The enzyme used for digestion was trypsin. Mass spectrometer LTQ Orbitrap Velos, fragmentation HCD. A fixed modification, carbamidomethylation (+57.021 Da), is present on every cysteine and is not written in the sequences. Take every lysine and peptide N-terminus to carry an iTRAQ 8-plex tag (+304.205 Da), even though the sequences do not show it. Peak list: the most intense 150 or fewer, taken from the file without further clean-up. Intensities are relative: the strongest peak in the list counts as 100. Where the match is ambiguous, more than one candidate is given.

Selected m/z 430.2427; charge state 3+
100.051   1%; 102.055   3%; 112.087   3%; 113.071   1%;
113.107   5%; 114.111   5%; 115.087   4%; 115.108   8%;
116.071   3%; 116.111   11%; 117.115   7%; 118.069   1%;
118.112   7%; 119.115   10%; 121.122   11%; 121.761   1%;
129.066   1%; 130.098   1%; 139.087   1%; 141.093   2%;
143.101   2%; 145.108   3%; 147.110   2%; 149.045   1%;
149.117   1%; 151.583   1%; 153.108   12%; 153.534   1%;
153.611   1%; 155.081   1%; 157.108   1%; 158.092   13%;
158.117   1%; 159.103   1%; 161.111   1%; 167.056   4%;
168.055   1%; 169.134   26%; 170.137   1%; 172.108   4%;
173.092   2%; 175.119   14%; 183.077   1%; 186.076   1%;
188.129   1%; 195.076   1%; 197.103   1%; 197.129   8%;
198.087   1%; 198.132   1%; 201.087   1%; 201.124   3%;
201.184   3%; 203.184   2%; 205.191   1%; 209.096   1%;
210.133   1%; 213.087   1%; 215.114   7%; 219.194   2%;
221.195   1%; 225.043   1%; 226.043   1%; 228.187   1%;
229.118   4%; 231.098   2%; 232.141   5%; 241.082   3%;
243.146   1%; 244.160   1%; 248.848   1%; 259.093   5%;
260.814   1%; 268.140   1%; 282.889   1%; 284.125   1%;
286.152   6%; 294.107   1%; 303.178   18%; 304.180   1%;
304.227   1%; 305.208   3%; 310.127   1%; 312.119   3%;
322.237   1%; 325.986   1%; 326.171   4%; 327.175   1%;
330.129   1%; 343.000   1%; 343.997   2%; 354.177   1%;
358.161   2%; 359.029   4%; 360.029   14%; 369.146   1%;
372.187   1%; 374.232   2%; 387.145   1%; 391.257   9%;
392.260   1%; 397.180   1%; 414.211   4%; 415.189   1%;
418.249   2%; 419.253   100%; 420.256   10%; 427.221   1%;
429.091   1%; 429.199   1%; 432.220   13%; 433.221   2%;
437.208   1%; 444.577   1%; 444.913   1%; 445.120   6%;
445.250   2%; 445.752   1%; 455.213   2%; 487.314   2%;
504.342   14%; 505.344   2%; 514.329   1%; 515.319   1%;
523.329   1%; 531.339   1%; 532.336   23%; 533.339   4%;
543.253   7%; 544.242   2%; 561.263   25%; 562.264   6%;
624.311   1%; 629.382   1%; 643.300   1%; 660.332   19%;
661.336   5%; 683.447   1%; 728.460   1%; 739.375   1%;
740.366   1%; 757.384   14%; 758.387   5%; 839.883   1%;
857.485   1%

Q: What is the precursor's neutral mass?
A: It is 1287.706 Da, since (m/z − 1.00728) × 3 gives that value.

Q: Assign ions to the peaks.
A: y1 (175.12) | y2 (232.14) | y3 (303.18) | y4 (432.22) | y5 (561.26) | y6 (660.33) | y7 (757.38) | b1 (419.25) | b2 (532.34) | b4 (728.46) | y1-18 (157.11) | y1-17 (158.09) | y2-17 (215.11) | y3-17 (286.15) | y4-18 (414.21) | y5-18 (543.25) | y5-17 (544.24) | y6-17 (643.30) | y7-18 (739.38) | y8-17^2+ (427.22) | b2-18 (514.33) | a1 (391.26) | a2 (504.34) | internal AG (129.07) | internal PV-28 (169.13) | internal EA-28 (173.09) | internal EA-18 (183.08) | internal PV (197.13) | internal EA (201.09) | internal VE-28 (201.12) | internal VE (229.12) | internal EE-28 (231.10) | internal EE-18 (241.08) | internal EE (259.09) | internal EEA-18 (312.12) | internal PVE (326.17) | internal EEA (330.13) | internal VEE (358.16) | internal EEAG (387.15) | internal VEEA (429.20) | internal PVEE (455.21) | immonium E (102.06) | immonium R-17 (112.09) | cleaved tag (305.21) | tag reporter (113.11) | tag reporter (114.11) | tag reporter (115.11) | tag reporter (116.11) | tag reporter (117.12) | tag reporter (118.11) | tag reporter (119.12) | tag reporter (121.12) | internal PV-28 13C (170.14) | internal PV 13C (198.13) | y3 13C (304.18) | internal PVE 13C (327.18) | a1 13C (392.26) | b1 13C (420.26) | y4 13C (433.22) | a2 13C (505.34) | b2 13C (533.34) | y5 13C (562.26) | y6 13C (661.34) | y7 13C (758.39)

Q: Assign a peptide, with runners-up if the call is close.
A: NLPVEEAGR (99%)